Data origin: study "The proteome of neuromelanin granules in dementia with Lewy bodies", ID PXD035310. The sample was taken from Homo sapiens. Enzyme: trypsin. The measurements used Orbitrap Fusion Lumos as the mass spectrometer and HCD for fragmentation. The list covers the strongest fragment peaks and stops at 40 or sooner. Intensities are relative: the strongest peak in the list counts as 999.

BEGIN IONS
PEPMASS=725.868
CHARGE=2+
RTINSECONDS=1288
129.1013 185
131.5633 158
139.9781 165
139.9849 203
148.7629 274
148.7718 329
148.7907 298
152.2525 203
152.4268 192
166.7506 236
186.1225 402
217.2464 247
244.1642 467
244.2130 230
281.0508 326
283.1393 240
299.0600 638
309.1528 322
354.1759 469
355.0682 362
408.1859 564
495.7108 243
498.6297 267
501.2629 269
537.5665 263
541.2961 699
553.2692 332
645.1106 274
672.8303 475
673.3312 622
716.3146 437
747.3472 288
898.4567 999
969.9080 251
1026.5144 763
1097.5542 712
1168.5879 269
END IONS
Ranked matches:
1. (cam)-GPAAAQGSAAAPAEPK, 35%
Interpreted peaks: y1-H2O at 129.1013; y2 at 244.1642; b3 at 283.1393; b4 at 354.1759; y5 at 541.2961; b6 at 553.2692; y10 at 898.4567; y11 at 1026.5144; y12 at 1097.5542; y13 at 1168.5879